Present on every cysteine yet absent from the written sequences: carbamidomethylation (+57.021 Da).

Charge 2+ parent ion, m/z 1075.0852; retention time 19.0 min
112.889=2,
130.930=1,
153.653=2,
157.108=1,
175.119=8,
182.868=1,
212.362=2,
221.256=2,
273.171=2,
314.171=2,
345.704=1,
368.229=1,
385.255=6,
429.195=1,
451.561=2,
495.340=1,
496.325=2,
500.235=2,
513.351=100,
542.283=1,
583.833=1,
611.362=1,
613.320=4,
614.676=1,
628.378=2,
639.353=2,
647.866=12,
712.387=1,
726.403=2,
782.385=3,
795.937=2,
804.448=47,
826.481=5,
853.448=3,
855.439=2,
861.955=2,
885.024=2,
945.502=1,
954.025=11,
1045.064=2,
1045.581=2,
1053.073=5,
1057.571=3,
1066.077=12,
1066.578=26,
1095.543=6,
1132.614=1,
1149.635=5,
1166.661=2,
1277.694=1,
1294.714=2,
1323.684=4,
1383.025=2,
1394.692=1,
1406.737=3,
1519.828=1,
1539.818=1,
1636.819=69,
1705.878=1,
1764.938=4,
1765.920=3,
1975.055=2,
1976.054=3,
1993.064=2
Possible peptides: {"LEAIDAIEQPSRPTDKPLR": "99%"}
Modified residues: none; Formula: C93H157N27O31; Theoretical neutral mass: 2148.1539 Da; Intensity explained: 86%; Bonds covered: 13 of 18; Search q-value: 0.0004; From protein: Elongation factor 1-alpha (TEF1, P02994); Observed mass: 2148.156 Da; Order taken from the database: L1-E2, P10-R12, P13-T14, P17-L18
Ions assigned: 157.108 -> y1-H2O, 175.119 -> y1, 314.171 -> b3, 368.229 -> y3-NH3, 385.255 -> y3, 429.195 -> EAID internal, 495.340 -> y4-H2O, 496.325 -> y4-NH3, 513.351 -> y4, 542.283 -> b5, 583.833 -> y10^2, 613.320 -> b6, 628.378 -> y5, 639.353 -> y11-NH3^2, 647.866 -> y11^2, 712.387 -> y12^2, 726.403 -> b7, 795.937 -> y14-NH3^2, 804.448 -> y14^2, 826.481 -> y7, 853.448 -> y15-NH3^2, 855.439 -> b8, 861.955 -> y15^2, 945.502 -> y17-NH3^2, 954.025 -> y17^2, 1066.077 -> p-H2O^2, 1066.578 -> p-NH3^2, 1149.635 -> y10-NH3, 1166.661 -> y10, 1277.694 -> y11-NH3, 1294.714 -> y11, 1323.684 -> b12, 1406.737 -> y12-NH3, 1519.828 -> y13-NH3, 1636.819 -> b15, 1705.878 -> y15-NH3, 1975.055 -> b18, 1976.054 -> b18 iso1

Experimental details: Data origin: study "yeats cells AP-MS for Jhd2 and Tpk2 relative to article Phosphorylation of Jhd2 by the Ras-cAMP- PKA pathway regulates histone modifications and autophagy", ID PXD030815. Taxon: Saccharomyces cerevisiae. The sample: material: affinity-purified protein complexes from cell lysate; medium: YPD rich medium; time: grown to OD600 1.0; extract: anti-FLAG or IgG bead affinity purification, on-bead trypsin digest. For digestion, trypsin was used. Instrument = Q Exactive HF; fragmentation = HCD.